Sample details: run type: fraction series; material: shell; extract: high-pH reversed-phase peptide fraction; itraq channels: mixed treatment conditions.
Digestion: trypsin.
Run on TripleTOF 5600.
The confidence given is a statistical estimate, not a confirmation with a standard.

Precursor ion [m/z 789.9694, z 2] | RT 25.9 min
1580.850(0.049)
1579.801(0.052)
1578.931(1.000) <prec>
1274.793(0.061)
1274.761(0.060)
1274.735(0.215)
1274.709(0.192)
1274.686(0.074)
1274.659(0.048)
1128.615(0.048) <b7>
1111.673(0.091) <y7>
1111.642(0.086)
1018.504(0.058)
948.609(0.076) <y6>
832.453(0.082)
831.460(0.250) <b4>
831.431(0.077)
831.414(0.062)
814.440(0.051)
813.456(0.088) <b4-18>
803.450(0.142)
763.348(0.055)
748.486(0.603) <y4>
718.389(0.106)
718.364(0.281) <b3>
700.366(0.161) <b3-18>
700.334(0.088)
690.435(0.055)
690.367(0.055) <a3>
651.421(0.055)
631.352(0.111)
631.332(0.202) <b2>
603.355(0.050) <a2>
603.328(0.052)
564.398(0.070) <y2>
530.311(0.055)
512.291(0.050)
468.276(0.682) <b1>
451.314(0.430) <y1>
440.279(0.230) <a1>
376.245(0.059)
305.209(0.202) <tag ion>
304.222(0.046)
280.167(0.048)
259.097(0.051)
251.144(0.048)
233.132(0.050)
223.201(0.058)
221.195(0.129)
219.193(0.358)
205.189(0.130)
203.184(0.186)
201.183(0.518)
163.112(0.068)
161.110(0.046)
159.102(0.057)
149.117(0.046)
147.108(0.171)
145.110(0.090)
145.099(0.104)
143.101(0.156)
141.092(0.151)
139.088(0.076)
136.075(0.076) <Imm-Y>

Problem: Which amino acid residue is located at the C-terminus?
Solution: Lysine, symbol K.

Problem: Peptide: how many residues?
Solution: 8 residues long.

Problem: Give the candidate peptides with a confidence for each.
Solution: (itraq8)-YYSLPSLK(itraq8)
Match probability: 0.99

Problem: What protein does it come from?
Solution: aconitate hydratase (Ahy_A08g039624, A0A445BWT0), residues 118 to 125; number of other genes with the same peptide: 1.

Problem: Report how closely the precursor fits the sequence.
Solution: m/z (calc) = 789.9712; error = -2.3 ppm.